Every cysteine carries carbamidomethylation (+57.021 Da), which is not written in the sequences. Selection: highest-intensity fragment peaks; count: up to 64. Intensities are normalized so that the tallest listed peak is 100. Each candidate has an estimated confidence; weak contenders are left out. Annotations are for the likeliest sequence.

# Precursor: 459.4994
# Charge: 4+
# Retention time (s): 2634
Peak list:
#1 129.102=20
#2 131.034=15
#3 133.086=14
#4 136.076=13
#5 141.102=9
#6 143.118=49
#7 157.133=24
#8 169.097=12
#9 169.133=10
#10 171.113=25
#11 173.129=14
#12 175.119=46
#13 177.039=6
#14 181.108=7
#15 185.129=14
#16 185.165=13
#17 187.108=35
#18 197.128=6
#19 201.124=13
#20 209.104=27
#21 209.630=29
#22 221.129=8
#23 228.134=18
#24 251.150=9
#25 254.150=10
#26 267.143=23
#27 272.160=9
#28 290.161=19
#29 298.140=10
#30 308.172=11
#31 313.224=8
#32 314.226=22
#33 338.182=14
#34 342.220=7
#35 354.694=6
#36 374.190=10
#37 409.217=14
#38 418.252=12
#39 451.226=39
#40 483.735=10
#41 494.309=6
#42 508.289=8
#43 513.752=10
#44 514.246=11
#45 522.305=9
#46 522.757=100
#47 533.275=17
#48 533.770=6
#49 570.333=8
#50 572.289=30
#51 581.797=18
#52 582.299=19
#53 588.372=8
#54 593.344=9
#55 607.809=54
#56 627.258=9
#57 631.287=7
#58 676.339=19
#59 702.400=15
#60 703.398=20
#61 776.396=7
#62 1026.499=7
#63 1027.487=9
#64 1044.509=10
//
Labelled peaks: y1 at 175.119 | y3 at 418.252 | y3++ at 209.630 | y4 at 533.275 | y4++ at 267.143 | y6++ at 374.190 | y9 at 1044.509 | y9++ at 522.757 | y10++ at 572.289 | y11++ at 607.809 | y12++ at 676.339 | y12+++ at 451.226 | y14++ at 776.396 | b2 at 171.113 | y9-H2O at 1026.499 | y9-NH3 at 1027.487 | y9-H2O++ at 513.752 | y9-NH3++ at 514.246 | a2 at 143.118 | PA-CO internal at 141.102 | AI-CO internal at 157.133 | PA internal at 169.097 | VP-CO internal at 169.133 | IS-CO internal at 173.129 | HA-CO internal at 181.108 | AI internal at 185.129 | VP internal at 197.128 | IS internal at 201.124 | HA internal at 209.104 | LH internal at 251.150 | AIS-H2O internal at 254.150 | AIS internal at 272.160 | PAE internal at 298.140 | HAV internal at 308.172 | SLH internal at 338.182 | SLHA internal at 409.217 | PAEVDD internal at 627.258
Likeliest peptide: VAISLHAVPAEVDDSRR (0.99)
Calculated monoisotopic mass: 1833.9697 Da | Error: -0.7 ppm | Bonds covered: 10 of 16 | Observed mass: 1833.968 Da

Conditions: The enzyme used for digestion was trypsin. The fragmentation method was HCD, and the measurements were made on Q Exactive.